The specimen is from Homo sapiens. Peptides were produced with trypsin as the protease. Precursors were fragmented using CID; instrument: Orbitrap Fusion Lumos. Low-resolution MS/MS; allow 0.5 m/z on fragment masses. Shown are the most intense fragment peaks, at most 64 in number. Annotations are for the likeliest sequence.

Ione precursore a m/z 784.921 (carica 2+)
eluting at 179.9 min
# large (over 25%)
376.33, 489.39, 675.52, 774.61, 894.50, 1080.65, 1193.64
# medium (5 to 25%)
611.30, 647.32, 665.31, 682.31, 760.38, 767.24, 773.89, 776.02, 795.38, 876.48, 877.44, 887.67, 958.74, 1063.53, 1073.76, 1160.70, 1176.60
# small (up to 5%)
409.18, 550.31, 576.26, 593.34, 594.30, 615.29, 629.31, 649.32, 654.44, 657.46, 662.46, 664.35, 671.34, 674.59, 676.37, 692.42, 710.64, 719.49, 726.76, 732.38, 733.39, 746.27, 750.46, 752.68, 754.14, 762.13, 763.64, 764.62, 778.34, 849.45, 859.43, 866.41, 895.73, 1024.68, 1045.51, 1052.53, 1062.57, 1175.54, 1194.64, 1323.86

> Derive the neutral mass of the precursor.
1567.827 Da, i.e. (m/z − 1.00728) × 2.

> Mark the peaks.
[(376.33, "y1"), (489.39, "y2"), (675.52, "y3"), (774.61, "y4"), (887.67, "y5"), (958.74, "y6"), (1073.76, "y7"), (1160.70, "y8"), (1323.86, "y9"), (662.46, "y9^2"), (719.49, "y10^2"), (409.18, "b3"), (611.30, "b5"), (682.31, "b6"), (795.38, "b7"), (894.50, "b8"), (1080.65, "b9"), (1193.64, "b10"), (593.34, "b5-H2O"), (664.35, "b6-H2O"), (665.31, "b6-NH3"), (876.48, "b8-H2O"), (877.44, "b8-NH3"), (1062.57, "b9-H2O"), (1063.53, "b9-NH3"), (1175.54, "b10-H2O"), (1176.60, "b10-NH3"), (776.02, "prec-H2O^2"), (676.37, "y3 13C"), (1194.64, "b10 13C")]

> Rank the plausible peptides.
MNYSDAIVWLK[TMT6plex]
Match probability: 0.99
Alternatives: none

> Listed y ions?
y1, y2, y3, y4, y5, y6, y7, y8, y9 and y10.

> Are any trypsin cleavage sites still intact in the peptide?
It has none.